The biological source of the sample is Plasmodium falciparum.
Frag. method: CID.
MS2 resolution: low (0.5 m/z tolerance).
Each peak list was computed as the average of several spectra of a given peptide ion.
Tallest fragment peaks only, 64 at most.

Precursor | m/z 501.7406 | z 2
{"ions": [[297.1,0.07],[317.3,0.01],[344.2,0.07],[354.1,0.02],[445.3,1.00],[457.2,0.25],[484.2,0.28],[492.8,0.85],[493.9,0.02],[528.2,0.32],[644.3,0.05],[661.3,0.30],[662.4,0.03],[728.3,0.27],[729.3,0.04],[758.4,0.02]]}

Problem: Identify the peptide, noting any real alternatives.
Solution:
- [+42.0106]-ALDDAEAQK	confident

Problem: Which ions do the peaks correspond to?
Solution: {"445.3": "y8++", "457.2": "b4+", "492.8": "p-H2O++", "528.2": "b5+", "644.3": "y6-NH3+", "661.3": "y6+", "662.4": "y6+ 13C", "728.3": "b7+", "729.3": "b7+ 13C", "758.4": "y7-H2O+"}

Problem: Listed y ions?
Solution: y6 and y8.

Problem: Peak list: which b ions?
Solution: b4, b5 and b7.

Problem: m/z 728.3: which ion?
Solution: That peak, m/z 728.3, is b7+: the first 7 residues (ALDDAEA), charge 1+.